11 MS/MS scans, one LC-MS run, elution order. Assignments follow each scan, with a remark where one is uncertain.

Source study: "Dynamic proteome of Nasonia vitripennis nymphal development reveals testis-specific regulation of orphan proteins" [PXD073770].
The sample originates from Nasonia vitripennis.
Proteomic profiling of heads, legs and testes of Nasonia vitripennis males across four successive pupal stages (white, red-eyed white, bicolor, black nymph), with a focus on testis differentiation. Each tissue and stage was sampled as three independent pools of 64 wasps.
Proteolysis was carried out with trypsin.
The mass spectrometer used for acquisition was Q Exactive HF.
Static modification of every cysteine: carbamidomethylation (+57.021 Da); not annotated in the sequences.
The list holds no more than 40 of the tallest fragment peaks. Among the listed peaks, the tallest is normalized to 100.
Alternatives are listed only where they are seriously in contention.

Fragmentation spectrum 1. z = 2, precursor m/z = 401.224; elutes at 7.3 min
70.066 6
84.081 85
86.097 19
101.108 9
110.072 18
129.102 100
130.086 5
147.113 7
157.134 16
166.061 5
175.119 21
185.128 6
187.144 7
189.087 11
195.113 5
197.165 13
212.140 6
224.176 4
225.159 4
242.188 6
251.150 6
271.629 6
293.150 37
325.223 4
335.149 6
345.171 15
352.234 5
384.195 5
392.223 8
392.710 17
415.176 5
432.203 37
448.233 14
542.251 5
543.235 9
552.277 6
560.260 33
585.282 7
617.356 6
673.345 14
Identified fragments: y1-H2O (129.102); immonium K-NH3 (84.081); y5 (560.260); immonium L/I (86.097); parent-NH3²⁺ (392.710); y6 (673.345); y5-NH3 (543.235); a1 (101.108); parent-H2O²⁺ (392.223); y1 (147.113); immonium P (70.066); y5-H2O²⁺ (271.629); b2 (242.188); y1-NH3 (130.086); y5-H2O (542.251); b2-NH3 (225.159); b2-H2O (224.176)
Proposed peptide: KLDSPNK
Chance of being right: 0.40
Not ruled out: none
Precursor neutral mass: 800.433 Da

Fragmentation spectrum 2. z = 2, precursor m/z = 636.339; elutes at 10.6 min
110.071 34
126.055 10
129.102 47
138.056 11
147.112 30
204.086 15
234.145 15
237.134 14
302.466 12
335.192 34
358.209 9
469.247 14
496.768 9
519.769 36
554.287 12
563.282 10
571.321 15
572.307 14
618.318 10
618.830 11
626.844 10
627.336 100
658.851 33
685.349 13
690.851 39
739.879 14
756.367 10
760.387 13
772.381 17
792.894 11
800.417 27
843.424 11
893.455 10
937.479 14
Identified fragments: parent-H2O²⁺ (627.336); y1-H2O (129.102); b9²⁺ (519.769); immonium H (110.071); y3 (335.192); y1 (147.112); b7 (800.417); y2 (234.145); b8²⁺ (469.247); b8 (937.479); b10-H2O²⁺ (554.287); y7-H2O (756.367); b10²⁺ (563.282)
Proposed peptide: LRDLSNTHTSK
Chance of being right: 0.60
Not ruled out: none
Precursor neutral mass: 1270.663 Da

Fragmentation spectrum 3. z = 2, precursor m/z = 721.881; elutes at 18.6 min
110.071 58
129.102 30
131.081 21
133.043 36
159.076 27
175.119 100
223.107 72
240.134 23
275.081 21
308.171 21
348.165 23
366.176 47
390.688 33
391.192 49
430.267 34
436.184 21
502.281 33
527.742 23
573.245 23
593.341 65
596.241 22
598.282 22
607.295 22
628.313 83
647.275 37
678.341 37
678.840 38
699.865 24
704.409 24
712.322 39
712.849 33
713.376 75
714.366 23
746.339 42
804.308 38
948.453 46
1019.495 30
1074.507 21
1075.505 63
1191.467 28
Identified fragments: no ion series assigned
Proposed peptide: no peptide assigned
Precursor neutral mass: 1441.747 Da

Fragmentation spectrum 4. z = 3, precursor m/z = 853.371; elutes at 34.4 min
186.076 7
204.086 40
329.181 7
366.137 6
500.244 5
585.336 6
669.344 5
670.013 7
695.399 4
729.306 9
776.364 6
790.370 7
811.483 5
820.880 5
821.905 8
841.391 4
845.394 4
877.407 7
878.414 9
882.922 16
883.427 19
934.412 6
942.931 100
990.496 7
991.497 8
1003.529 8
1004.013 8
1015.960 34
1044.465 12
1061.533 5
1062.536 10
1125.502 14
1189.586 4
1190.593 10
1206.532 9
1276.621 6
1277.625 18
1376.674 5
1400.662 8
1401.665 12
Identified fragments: no ion series assigned
Proposed peptide: unidentified
Precursor neutral mass: 2557.091 Da

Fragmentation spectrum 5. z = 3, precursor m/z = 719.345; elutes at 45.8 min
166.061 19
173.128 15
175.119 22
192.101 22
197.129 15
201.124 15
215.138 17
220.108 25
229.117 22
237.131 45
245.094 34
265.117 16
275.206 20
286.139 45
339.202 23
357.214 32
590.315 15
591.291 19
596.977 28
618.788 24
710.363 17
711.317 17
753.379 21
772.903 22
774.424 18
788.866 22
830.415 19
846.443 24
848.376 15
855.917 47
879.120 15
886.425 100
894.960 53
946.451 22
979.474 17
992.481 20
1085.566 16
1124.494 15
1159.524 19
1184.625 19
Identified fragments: y13²⁺ (788.866); y16²⁺ (946.451); y6 (753.379); y2 (275.206); b7 (830.415); b2 (265.117); y5 (590.315)
Proposed peptide: YTSEVHLTEDDLYDAEKK
Chance of being right: 0.70
Not ruled out: none
Precursor neutral mass: 2155.013 Da

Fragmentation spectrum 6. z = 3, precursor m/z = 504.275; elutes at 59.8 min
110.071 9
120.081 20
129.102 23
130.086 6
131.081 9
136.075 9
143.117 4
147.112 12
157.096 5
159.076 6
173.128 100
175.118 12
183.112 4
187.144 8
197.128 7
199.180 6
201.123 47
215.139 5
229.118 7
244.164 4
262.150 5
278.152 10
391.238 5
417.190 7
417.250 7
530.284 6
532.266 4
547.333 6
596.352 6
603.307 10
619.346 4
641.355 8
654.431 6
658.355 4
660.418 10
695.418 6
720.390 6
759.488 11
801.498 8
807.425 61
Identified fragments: no ion series assigned
Proposed peptide: none found
Precursor neutral mass: 1509.803 Da

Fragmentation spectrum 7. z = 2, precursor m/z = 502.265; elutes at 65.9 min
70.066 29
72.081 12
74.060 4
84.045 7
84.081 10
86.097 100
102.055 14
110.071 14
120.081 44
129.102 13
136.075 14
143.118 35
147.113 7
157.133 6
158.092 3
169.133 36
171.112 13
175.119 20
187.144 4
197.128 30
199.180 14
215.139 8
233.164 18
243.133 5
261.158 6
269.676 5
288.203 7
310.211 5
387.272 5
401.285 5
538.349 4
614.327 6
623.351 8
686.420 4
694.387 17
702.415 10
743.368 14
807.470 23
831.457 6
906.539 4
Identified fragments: immonium L/I (86.097); immonium F (120.081); y1 (175.119); a2 (233.164); y5 (743.368); immonium E (102.055); immonium Y (136.075); immonium E-H2O (84.045); b2 (261.158); y4 (614.327); y1-NH3 (158.092)
Proposed peptide: FLELYYR
Chance of being right: 0.50
Not ruled out: none
Precursor neutral mass: 1002.515 Da

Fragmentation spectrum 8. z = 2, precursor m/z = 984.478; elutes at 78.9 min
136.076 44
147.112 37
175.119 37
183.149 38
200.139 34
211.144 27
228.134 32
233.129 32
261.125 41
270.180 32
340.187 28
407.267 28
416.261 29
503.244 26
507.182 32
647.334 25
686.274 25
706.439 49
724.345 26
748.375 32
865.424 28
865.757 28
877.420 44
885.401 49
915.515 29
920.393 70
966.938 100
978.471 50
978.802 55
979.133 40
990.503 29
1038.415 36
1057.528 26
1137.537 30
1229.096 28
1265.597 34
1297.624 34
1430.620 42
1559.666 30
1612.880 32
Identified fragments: no ion series assigned
Proposed peptide: unassigned
Precursor neutral mass: 1966.941 Da
Some peaks fit a peptide that may have been co-isolated: SVEM(ox)LEQM(ox)IETGMNVAR [z=2] - y1 (175.119); y6 (647.334); y7 (748.375); y8 (877.420); y9 (990.503); y10 (1137.537); y11 (1265.597)

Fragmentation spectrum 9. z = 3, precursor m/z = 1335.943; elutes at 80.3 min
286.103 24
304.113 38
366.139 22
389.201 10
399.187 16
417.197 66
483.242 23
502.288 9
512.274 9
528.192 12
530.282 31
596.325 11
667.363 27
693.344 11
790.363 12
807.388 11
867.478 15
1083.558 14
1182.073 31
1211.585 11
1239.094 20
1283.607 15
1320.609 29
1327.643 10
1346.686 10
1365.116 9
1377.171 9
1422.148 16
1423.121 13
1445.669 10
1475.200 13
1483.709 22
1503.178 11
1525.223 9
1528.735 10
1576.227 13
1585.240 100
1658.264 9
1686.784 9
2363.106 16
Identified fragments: no ion series assigned
Proposed peptide: not identified
Precursor neutral mass: 4004.807 Da

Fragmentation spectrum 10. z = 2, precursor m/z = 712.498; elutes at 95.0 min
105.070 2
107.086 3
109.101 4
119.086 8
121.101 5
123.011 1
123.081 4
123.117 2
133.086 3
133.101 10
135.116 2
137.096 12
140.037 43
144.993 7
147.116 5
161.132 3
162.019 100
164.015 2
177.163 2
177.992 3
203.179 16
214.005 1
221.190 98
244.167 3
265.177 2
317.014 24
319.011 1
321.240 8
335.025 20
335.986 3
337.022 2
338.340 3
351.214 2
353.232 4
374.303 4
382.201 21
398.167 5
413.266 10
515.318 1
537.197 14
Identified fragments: no ion series assigned
Proposed peptide: unassigned
Precursor neutral mass: 1422.981 Da

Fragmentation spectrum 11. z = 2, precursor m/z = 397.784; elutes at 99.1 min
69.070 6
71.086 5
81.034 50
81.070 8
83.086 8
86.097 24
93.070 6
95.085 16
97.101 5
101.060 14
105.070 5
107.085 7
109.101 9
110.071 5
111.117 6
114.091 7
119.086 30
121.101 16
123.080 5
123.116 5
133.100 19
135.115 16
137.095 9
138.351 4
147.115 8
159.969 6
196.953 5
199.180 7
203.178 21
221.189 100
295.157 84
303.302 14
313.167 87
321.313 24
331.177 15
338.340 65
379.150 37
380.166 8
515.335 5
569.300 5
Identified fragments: no ion series assigned
Proposed peptide: none found
Precursor neutral mass: 793.553 Da